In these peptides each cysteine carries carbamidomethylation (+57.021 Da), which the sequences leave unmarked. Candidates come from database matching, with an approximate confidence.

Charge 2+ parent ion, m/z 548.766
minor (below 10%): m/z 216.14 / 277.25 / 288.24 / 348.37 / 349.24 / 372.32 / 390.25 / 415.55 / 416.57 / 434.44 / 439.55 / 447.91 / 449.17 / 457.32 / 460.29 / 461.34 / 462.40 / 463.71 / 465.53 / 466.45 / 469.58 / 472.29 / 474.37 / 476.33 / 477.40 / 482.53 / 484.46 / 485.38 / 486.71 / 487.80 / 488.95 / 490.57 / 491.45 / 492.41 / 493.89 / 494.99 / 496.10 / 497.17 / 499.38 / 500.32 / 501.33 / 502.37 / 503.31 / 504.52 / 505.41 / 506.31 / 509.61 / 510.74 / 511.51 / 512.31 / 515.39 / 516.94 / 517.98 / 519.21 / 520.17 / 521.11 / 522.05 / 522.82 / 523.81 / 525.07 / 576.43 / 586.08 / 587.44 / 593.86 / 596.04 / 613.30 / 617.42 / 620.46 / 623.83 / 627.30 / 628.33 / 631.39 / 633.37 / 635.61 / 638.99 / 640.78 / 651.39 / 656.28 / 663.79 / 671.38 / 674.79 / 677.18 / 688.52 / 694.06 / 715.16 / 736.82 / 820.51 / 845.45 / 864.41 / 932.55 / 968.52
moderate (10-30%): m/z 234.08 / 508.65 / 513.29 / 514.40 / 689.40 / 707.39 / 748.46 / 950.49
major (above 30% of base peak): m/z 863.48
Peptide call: (+27.99)-FTISRDDSK
Reliability: 85%
Close rivals: none of these [15%]
Modifications: formylation on the N-terminus; Formula: C46H73N13O18; Calculated mass: 1095.5197 Da; Explained intensity: 39%; Cleavages seen: 6 of 8; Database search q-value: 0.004
Assigned peaks:
mz,ion
234.08,y2
277.25,b2
349.24,y3
372.32,b3-H2O
390.25,b3
633.37,b5
689.40,y6-H2O
707.39,y6
748.46,b6
820.51,y7
845.45,b7-H2O
863.48,b7
864.41,b7 13C
950.49,b8

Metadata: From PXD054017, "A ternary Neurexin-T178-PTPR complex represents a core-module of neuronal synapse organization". The study's record names Mus musculus and Rattus norvegicus. Digestion: trypsin. Fragmentation technique: CID. Fragment masses are of low resolution, good to about 0.5 m/z.